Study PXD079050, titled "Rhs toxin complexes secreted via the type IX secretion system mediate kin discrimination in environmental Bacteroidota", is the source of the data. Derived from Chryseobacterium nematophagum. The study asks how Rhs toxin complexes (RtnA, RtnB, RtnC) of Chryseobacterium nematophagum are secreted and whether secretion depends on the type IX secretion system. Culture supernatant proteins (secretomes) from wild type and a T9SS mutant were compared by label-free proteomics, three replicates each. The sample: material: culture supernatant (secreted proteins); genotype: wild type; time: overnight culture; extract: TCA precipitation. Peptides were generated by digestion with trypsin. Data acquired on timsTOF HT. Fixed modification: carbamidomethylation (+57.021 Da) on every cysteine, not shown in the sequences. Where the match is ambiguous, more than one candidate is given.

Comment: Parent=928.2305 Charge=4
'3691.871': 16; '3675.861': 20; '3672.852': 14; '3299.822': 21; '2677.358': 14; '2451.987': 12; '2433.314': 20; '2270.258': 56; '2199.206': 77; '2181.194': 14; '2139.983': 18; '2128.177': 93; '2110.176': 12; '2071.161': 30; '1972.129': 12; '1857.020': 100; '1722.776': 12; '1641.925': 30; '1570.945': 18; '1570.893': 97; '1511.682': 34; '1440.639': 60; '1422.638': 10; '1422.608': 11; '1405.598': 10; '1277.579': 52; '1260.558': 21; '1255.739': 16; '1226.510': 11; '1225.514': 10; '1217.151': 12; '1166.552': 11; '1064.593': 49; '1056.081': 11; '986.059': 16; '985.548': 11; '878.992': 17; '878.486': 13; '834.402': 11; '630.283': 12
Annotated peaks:
b7	834.402
y16^2+	878.486
y16^2+ isotope	878.992
y18^2+	985.548
y20-17^2+	1056.081
y20^2+	1064.593
y23^2+	1217.151
y11	1255.739
b11-17	1260.558
b11	1277.579
b12-18	1422.638
b12	1440.639
b13	1511.682
y14	1570.893
y15	1641.925
b16-18	1722.776
y17	1857.020
y19	2071.161
y20-18	2110.176
y20	2128.177
b20	2139.983
y21-18	2181.194
y21	2199.206
y22	2270.258
y23	2433.314
Candidate sequences:
1. QLTFNTQ(+0.98)SNNQYAAGTLTNAPFAPIALTDKDKVR: doubtful
2. QLTFN(+0.98)TQSNNQYAAGTLTNAPFAPIALTDKDKVR: doubtful
3. Q(+0.98)LTFNTQSNNQYAAGTLTNAPFAPIALTDKDKVR: doubtful
The fragments leave the site open.
Precursor neutral mass: 3708.893 Da